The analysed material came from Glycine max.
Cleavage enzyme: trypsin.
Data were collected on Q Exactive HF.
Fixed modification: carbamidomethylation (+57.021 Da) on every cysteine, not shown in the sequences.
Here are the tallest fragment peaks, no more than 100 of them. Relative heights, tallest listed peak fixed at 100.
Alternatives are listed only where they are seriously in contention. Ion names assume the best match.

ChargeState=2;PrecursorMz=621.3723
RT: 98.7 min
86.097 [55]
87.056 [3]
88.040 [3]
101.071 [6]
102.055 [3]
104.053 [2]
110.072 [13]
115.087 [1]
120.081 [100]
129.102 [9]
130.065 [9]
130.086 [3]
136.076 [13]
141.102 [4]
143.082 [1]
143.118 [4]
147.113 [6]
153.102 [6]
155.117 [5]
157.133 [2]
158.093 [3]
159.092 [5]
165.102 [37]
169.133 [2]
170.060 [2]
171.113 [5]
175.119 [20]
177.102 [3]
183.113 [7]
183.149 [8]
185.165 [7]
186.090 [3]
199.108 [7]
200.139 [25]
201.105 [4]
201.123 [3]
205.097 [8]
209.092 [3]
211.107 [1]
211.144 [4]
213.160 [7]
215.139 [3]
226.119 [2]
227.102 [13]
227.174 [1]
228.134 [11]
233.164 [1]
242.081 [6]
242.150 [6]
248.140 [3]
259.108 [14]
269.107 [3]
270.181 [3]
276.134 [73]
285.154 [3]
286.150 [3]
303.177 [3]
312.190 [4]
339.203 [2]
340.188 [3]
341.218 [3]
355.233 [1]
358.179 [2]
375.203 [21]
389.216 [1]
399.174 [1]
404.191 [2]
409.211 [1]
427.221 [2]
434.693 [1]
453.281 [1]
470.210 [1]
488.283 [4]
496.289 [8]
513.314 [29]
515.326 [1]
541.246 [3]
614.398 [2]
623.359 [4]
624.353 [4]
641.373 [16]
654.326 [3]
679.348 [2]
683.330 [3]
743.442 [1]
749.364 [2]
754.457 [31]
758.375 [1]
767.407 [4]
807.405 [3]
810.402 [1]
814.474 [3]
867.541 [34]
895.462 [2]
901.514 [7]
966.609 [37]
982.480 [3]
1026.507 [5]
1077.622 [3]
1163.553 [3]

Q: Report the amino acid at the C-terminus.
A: Arginine, R.

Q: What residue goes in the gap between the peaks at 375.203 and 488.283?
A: The interval measures 113.080 and matches leucine or isoleucine (L/I), residue mass 113.084.

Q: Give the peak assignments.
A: 175.119 y1, 303.177 y3, 513.314 y5, 641.373 y6, 754.457 y7, 867.541 y8, 966.609 y9, 276.134 b2, 375.203 b3, 488.283 b4, 158.093 y1-NH3, 286.150 y3-NH3, 496.289 y5-NH3, 624.353 y6-NH3, 259.108 b2-NH3, 358.179 b3-NH3, 248.140 a2, 143.118 int. IG-CO, 171.113 int. IG, 183.149 int. PI-CO, 185.165 int. VI-CO, 200.139 int. QV-CO, 211.144 int. PI, 213.160 int. VI, 226.119 int. QP, 227.174 int. IL, 228.134 int. QV, 242.150 int. LQ, 339.203 int. LQP, 341.218 int. QVI, 355.233 int. ILQ, 86.097 immonium L/I, 101.071 immonium Q, 120.081 immonium F

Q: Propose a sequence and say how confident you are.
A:
#1 FQVILQPIGAR: very high

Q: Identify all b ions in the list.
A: b2, b3 and b4.